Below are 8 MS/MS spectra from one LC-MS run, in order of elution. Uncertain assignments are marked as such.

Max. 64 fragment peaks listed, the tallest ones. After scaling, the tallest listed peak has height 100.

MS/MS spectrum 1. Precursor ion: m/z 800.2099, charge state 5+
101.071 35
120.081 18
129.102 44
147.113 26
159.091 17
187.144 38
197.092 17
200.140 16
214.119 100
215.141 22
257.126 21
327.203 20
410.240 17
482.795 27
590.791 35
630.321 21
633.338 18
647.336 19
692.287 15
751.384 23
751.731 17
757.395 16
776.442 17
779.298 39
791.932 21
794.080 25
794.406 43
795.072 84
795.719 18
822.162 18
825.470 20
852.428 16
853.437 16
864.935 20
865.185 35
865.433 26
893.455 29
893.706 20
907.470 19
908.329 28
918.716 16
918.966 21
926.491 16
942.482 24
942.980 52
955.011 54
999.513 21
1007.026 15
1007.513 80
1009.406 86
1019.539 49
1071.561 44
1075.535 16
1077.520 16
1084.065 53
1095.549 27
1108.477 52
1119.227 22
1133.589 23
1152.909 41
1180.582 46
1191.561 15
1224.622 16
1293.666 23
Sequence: VNLTITAGPERDTSFEVEEGSDFRIPGDAKQIYTLK, probability 90%
Intensity explained: 33%
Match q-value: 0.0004
Species: Akkermansia muciniphila
Observed mass: 3996.013 Da
Peak assignments:
101.071 35 imm. Q
120.081 18 imm. F
129.102 44 y1-H2O
147.113 26 y1
159.091 17 ?
187.144 38 ?
197.092 17 b2-NH3
200.140 16 ?
214.119 100 b2
215.141 22 ?
257.126 21 ?
327.203 20 b3
410.240 17 b4-H2O
482.795 27 y8^2
590.791 35 ?
630.321 21 ?
633.338 18 ?
647.336 19 ?
692.287 15 ?
751.384 23 ?
751.731 17 ?
757.395 16 ?
776.442 17 ?
779.298 39 ?
791.932 21 ?
794.080 25 ?
794.406 43 ?
795.072 84 ?
795.719 18 ?
822.162 18 ?
825.470 20 y14^2
852.428 16 ?
853.437 16 ?
864.935 20 ?
865.185 35 ?
865.433 26 ?
893.455 29 ?
893.706 20 ?
907.470 19 ?
908.329 28 ?
918.716 16 ?
918.966 21 ?
926.491 16 y16^2
942.482 24 ?
942.980 52 ?
955.011 54 y17^2
999.513 21 ?
1007.026 15 ?
1007.513 80 ?
1009.406 86 ?
1019.539 49 y18^2
1071.561 44 ?
1075.535 16 y19-NH3^2
1077.520 16 ?
1084.065 53 y19^2
1095.549 27 y29^3
1108.477 52 ?
1119.227 22 y30^3
1133.589 23 y20^2
1152.909 41 y31^3
1180.582 46 ?
1191.561 15 ?
1224.622 16 ?
1293.666 23 ?
Likely co-fragmented peptide: LVHNALQSMEGIVTESEEGDSR/3 at m/z 801.05, with y6 692.287, b7 776.442, y9 1009.406, y10 1108.477, b11 1180.582, b12 1293.666

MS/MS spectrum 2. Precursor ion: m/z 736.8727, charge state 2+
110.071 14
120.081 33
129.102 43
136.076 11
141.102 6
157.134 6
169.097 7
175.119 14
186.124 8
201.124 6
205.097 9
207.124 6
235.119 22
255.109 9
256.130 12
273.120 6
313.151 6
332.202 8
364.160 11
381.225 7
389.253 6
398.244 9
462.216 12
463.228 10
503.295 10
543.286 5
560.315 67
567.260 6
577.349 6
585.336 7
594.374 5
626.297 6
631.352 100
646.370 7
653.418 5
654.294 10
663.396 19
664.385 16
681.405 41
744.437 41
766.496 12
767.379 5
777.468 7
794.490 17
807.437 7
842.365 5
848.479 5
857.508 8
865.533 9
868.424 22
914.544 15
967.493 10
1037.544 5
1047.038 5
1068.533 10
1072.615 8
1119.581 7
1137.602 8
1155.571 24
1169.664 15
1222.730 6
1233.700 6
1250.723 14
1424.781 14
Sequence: FGISTVTISSWM(ox)K, probability 90%
Intensity explained: 21%
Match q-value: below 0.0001
Species: Akkermansia muciniphila
Observed mass: 1471.731 Da
Peak assignments:
110.071 14 ?
120.081 33 imm. F
129.102 43 y1-H2O
136.076 11 ?
141.102 6 ?
157.134 6 ?
169.097 7 ?
175.119 14 ?
186.124 8 ?
201.124 6 ?
205.097 9 b2
207.124 6 ?
235.119 22 ?
255.109 9 ?
256.130 12 ?
273.120 6 ?
313.151 6 ?
332.202 8 ?
364.160 11 ?
381.225 7 ?
389.253 6 ?
398.244 9 ?
462.216 12 y3-H2O
463.228 10 ?
503.295 10 ?
543.286 5 ?
560.315 67 ?
567.260 6 y4
577.349 6 ?
585.336 7 ?
594.374 5 ?
626.297 6 ?
631.352 100 ?
646.370 7 ?
653.418 5 ?
654.294 10 y5
663.396 19 ?
664.385 16 ?
681.405 41 ?
744.437 41 ?
766.496 12 ?
767.379 5 y6
777.468 7 ?
794.490 17 ?
807.437 7 ?
842.365 5 ?
848.479 5 ?
857.508 8 ?
865.533 9 ?
868.424 22 y7
914.544 15 ?
967.493 10 y8
1037.544 5 ?
1047.038 5 ?
1068.533 10 y9
1072.615 8 ?
1119.581 7 ?
1137.602 8 ?
1155.571 24 y10
1169.664 15 ?
1222.730 6 ?
1233.700 6 ?
1250.723 14 ?
1424.781 14 ?

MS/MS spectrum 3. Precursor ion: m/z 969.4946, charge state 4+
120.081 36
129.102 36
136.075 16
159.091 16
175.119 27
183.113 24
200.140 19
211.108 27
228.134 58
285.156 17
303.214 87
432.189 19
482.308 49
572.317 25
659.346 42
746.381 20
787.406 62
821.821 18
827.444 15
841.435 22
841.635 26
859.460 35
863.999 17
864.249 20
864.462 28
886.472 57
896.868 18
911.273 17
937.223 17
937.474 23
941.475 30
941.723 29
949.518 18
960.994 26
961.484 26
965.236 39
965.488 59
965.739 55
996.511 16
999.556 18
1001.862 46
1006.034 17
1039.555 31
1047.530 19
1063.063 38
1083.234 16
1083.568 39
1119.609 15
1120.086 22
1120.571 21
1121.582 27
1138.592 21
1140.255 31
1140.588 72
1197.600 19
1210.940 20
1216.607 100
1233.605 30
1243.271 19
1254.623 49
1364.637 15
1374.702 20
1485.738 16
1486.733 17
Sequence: INGGDGNMIGGRFNAYLNNGILKGENWLVQSGPDKR, probability 99%
Intensity explained: 60%
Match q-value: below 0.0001
Species: Akkermansia muciniphila
Observed mass: 3873.949 Da
Peak assignments:
120.081 36 imm. F
129.102 36 ?
136.075 16 imm. Y
159.091 16 imm. W
175.119 27 y1
183.113 24 ?
200.140 19 a2
211.108 27 b2-NH3
228.134 58 b2
285.156 17 b3
303.214 87 y2
432.189 19 ?
482.308 49 ?
572.317 25 y5
659.346 42 y6
746.381 20 ?
787.406 62 y7
821.821 18 ?
827.444 15 ?
841.435 22 ?
841.635 26 ?
859.460 35 ?
863.999 17 ?
864.249 20 ?
864.462 28 ?
886.472 57 y8
896.868 18 ?
911.273 17 ?
937.223 17 ?
937.474 23 ?
941.475 30 ?
941.723 29 ?
949.518 18 ?
960.994 26 ?
961.484 26 ?
965.236 39 precursor-NH3^4
965.488 59 precursor-NH3^4 iso1
965.739 55 precursor-NH3^4 iso2
996.511 16 ?
999.556 18 y9
1001.862 46 y27^3
1006.034 17 y18^2
1039.555 31 y28^3
1047.530 19 ?
1063.063 38 y19^2
1083.234 16 y29^3
1083.568 39 y29^3 iso1
1119.609 15 y20^2
1120.086 22 ?
1120.571 21 ?
1121.582 27 ?
1138.592 21 ?
1140.255 31 y31^3
1140.588 72 y31^3 iso1
1197.600 19 y33^3
1210.940 20 ?
1216.607 100 y34^3
1233.605 30 ?
1243.271 19 ?
1254.623 49 y35^3
1364.637 15 ?
1374.702 20 ?
1485.738 16 y13
1486.733 17 b28-NH3^2

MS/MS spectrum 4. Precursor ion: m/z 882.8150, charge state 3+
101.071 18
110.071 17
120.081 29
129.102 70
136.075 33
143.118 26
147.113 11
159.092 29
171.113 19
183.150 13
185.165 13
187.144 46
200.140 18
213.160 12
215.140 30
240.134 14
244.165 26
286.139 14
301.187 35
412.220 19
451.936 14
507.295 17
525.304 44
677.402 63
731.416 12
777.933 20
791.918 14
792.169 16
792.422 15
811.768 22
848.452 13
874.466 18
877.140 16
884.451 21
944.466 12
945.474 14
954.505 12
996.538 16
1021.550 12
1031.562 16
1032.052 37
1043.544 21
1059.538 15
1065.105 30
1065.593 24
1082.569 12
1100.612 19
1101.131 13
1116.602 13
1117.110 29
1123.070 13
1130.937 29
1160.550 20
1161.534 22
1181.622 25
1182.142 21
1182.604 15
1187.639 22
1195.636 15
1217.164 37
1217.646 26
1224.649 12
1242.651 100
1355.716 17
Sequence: TLAEGLAEAVKHAAIKDASMLHELK, probability 60%
Observed mass: 2645.423 Da
Peak assignments:
101.071 18 ?
110.071 17 imm. H
120.081 29 ?
129.102 70 y1-H2O
136.075 33 ?
143.118 26 ?
147.113 11 y1
159.092 29 ?
171.113 19 ?
183.150 13 ?
185.165 13 ?
187.144 46 a2
200.140 18 ?
213.160 12 ?
215.140 30 b2
240.134 14 ?
244.165 26 ?
286.139 14 ?
301.187 35 ?
412.220 19 ?
451.936 14 ?
507.295 17 ?
525.304 44 ?
677.402 63 ?
731.416 12 ?
777.933 20 ?
791.918 14 ?
792.169 16 ?
792.422 15 ?
811.768 22 ?
848.452 13 ?
874.466 18 ?
877.140 16 precursor-NH3^3
884.451 21 ?
944.466 12 ?
945.474 14 ?
954.505 12 ?
996.538 16 ?
1021.550 12 ?
1031.562 16 y19^2
1032.052 37 ?
1043.544 21 ?
1059.538 15 ?
1065.105 30 ?
1065.593 24 b11-H2O
1082.569 12 ?
1100.612 19 ?
1101.131 13 ?
1116.602 13 ?
1117.110 29 ?
1123.070 13 ?
1130.937 29 ?
1160.550 20 ?
1161.534 22 ?
1181.622 25 ?
1182.142 21 ?
1182.604 15 ?
1187.639 22 ?
1195.636 15 ?
1217.164 37 ?
1217.646 26 ?
1224.649 12 ?
1242.651 100 ?
1355.716 17 ?

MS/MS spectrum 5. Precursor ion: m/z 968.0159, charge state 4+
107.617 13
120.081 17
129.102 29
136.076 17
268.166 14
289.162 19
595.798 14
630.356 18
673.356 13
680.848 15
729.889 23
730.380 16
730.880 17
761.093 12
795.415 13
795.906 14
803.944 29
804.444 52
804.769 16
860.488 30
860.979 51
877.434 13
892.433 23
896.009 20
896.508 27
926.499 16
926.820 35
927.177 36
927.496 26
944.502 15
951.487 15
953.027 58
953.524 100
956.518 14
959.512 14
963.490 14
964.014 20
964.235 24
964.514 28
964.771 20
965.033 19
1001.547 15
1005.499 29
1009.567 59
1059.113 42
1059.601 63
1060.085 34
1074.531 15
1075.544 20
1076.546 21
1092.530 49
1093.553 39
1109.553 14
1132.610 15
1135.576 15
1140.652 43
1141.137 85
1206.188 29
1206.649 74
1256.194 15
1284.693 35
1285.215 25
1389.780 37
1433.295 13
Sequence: GERDGYTLLSPLGVMYVLNALGGKHGIGRVDIVENR, probability 90%
Intensity explained: 41%
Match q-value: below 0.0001
Species: Akkermansia muciniphila
Observed mass: 3868.034 Da
Peak assignments:
107.617 13 ?
120.081 17 ?
129.102 29 ?
136.076 17 imm. Y
268.166 14 internal PLG
289.162 19 y2
595.798 14 ?
630.356 18 y5
673.356 13 ?
680.848 15 ?
729.889 23 b14^2
730.380 16 ?
730.880 17 ?
761.093 12 ?
795.415 13 b15^2
795.906 14 ?
803.944 29 y15^2
804.444 52 y22^3
804.769 16 ?
860.488 30 y16^2
860.979 51 ?
877.434 13 ?
892.433 23 b8
896.009 20 y17^2
896.508 27 y17^2 iso1
926.499 16 y26^3
926.820 35 ?
927.177 36 ?
927.496 26 ?
944.502 15 y18-NH3^2
951.487 15 ?
953.027 58 y18^2
953.524 100 y18^2 iso1
956.518 14 ?
959.512 14 ?
963.490 14 ?
964.014 20 ?
964.235 24 ?
964.514 28 ?
964.771 20 ?
965.033 19 ?
1001.547 15 ?
1005.499 29 b9
1009.567 59 y19^2
1059.113 42 y20^2
1059.601 63 ?
1060.085 34 ?
1074.531 15 b10-H2O
1075.544 20 b20^2
1076.546 21 ?
1092.530 49 b10
1093.553 39 ?
1109.553 14 ?
1132.610 15 ?
1135.576 15 ?
1140.652 43 y21^2
1141.137 85 ?
1206.188 29 ?
1206.649 74 ?
1256.194 15 ?
1284.693 35 ?
1285.215 25 ?
1389.780 37 ?
1433.295 13 ?

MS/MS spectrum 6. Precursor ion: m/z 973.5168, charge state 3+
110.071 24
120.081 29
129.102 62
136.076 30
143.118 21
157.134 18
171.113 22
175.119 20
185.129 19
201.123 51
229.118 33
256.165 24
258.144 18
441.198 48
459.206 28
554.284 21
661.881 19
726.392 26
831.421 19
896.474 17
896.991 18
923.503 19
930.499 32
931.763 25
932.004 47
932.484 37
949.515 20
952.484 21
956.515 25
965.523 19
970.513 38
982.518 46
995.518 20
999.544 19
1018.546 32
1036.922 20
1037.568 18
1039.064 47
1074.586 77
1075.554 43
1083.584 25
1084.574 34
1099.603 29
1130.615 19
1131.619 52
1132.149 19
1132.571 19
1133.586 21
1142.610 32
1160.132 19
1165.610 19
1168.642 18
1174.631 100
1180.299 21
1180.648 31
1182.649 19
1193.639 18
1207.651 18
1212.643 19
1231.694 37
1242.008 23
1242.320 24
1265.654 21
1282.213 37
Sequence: DLETISLALTAAETGHLVLGTLHTGSAAR, probability 90%
Intensity explained: 21%
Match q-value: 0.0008
Species: Akkermansia muciniphila
Observed mass: 2917.529 Da
Peak assignments:
110.071 24 imm. H
120.081 29 ?
129.102 62 ?
136.076 30 ?
143.118 21 ?
157.134 18 ?
171.113 22 ?
175.119 20 y1
185.129 19 ?
201.123 51 a2
229.118 33 b2
256.165 24 ?
258.144 18 ?
441.198 48 b4-H2O
459.206 28 b4
554.284 21 b5-H2O
661.881 19 ?
726.392 26 ?
831.421 19 ?
896.474 17 ?
896.991 18 ?
923.503 19 ?
930.499 32 ?
931.763 25 ?
932.004 47 ?
932.484 37 ?
949.515 20 ?
952.484 21 y10-H2O
956.515 25 b9
965.523 19 ?
970.513 38 y10
982.518 46 ?
995.518 20 ?
999.544 19 ?
1018.546 32 ?
1036.922 20 ?
1037.568 18 ?
1039.064 47 ?
1074.586 77 ?
1075.554 43 ?
1083.584 25 y11
1084.574 34 ?
1099.603 29 ?
1130.615 19 y23^2
1131.619 52 ?
1132.149 19 ?
1132.571 19 ?
1133.586 21 ?
1142.610 32 ?
1160.132 19 ?
1165.610 19 y12-NH3
1168.642 18 ?
1174.631 100 ?
1180.299 21 ?
1180.648 31 ?
1182.649 19 y12
1193.639 18 ?
1207.651 18 ?
1212.643 19 ?
1231.694 37 ?
1242.008 23 ?
1242.320 24 ?
1265.654 21 ?
1282.213 37 ?

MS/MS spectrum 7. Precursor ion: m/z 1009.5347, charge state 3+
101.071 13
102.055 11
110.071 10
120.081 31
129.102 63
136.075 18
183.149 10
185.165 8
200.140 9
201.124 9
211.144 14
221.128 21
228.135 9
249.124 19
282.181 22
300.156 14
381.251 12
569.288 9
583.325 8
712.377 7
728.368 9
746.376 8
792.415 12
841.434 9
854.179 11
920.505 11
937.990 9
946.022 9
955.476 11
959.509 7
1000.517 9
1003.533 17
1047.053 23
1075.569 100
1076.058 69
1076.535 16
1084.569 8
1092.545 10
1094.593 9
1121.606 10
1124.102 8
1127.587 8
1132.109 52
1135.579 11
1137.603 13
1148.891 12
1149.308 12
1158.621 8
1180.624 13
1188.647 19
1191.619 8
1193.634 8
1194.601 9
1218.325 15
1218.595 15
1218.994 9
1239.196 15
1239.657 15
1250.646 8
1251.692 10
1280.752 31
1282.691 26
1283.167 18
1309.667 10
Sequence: DALYSTLLGSDNVSALTVASFVGRDLVSR, probability 90%
Intensity explained: 31%
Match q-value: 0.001
Species: Akkermansia muciniphila
Observed mass: 3025.582 Da
Peak assignments:
101.071 13 ?
102.055 11 ?
110.071 10 ?
120.081 31 imm. F
129.102 63 ?
136.075 18 imm. Y
183.149 10 ?
185.165 8 ?
200.140 9 ?
201.124 9 ?
211.144 14 ?
221.128 21 ?
228.135 9 ?
249.124 19 ?
282.181 22 ?
300.156 14 b3
381.251 12 ?
569.288 9 ?
583.325 8 ?
712.377 7 ?
728.368 9 ?
746.376 8 b7-H2O
792.415 12 ?
841.434 9 ?
854.179 11 ?
920.505 11 ?
937.990 9 ?
946.022 9 y18^2
955.476 11 ?
959.509 7 ?
1000.517 9 ?
1003.533 17 y19^2
1047.053 23 y20^2
1075.569 100 y21^2
1076.058 69 ?
1076.535 16 ?
1084.569 8 ?
1092.545 10 ?
1094.593 9 ?
1121.606 10 ?
1124.102 8 ?
1127.587 8 ?
1132.109 52 y22^2
1135.579 11 ?
1137.603 13 ?
1148.891 12 ?
1149.308 12 ?
1158.621 8 ?
1180.624 13 ?
1188.647 19 y23^2
1191.619 8 ?
1193.634 8 ?
1194.601 9 ?
1218.325 15 ?
1218.595 15 ?
1218.994 9 ?
1239.196 15 ?
1239.657 15 ?
1250.646 8 ?
1251.692 10 ?
1280.752 31 ?
1282.691 26 y25^2
1283.167 18 ?
1309.667 10 ?

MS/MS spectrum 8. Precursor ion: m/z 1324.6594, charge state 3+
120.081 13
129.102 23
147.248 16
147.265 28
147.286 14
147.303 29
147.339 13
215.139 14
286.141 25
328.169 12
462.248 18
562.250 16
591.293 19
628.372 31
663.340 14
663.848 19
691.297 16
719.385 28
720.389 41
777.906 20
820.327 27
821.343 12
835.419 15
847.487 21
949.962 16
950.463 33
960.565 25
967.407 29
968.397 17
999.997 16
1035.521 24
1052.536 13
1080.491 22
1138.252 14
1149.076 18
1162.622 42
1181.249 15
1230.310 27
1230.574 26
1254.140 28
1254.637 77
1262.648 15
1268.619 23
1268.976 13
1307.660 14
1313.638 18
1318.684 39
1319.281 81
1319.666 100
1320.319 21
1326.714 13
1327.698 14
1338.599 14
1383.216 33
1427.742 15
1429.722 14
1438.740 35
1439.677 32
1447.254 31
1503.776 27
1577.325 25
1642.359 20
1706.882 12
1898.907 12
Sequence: GLDFEEEFLQEKPDILAVTEDDLYSDIKKELCAR, probability 90%
Intensity explained: 32%
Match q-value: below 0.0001
Species: Akkermansia muciniphila
Observed mass: 3970.956 Da
Peak assignments:
120.081 13 imm. F
129.102 23 ?
147.248 16 ?
147.265 28 ?
147.286 14 ?
147.303 29 ?
147.339 13 ?
215.139 14 ?
286.141 25 b3
328.169 12 ?
462.248 18 y4
562.250 16 b5
591.293 19 y5
628.372 31 ?
663.340 14 y11^2
663.848 19 ?
691.297 16 b6
719.385 28 y6
720.389 41 ?
777.906 20 ?
820.327 27 b7
821.343 12 ?
835.419 15 ?
847.487 21 y7
949.962 16 y16^2
950.463 33 y16^2 iso1
960.565 25 y8
967.407 29 b8
968.397 17 ?
999.997 16 ?
1035.521 24 ?
1052.536 13 ?
1080.491 22 b9
1138.252 14 ?
1149.076 18 ?
1162.622 42 y10
1181.249 15 ?
1230.310 27 ?
1230.574 26 ?
1254.140 28 y22^2
1254.637 77 y22^2 iso1
1262.648 15 ?
1268.619 23 ?
1268.976 13 ?
1307.660 14 y11-H2O
1313.638 18 ?
1318.684 39 ?
1319.281 81 ?
1319.666 100 ?
1320.319 21 ?
1326.714 13 ?
1327.698 14 ?
1338.599 14 ?
1383.216 33 ?
1427.742 15 ?
1429.722 14 ?
1438.740 35 ?
1439.677 32 ?
1447.254 31 ?
1503.776 27 ?
1577.325 25 ?
1642.359 20 ?
1706.882 12 ?
1898.907 12 y16

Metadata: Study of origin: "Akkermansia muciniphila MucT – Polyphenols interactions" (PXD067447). Organism: Akkermansia muciniphila ATCC BAA-835. Recorded for this sample: strain: MucT (ATCC BAA-835); material: cells; medium: basal medium; treatment: vehicle control; time: 21 h. Proteolytic enzyme: trypsin. How were the spectra acquired? On Orbitrap Exploris 480, using HCD.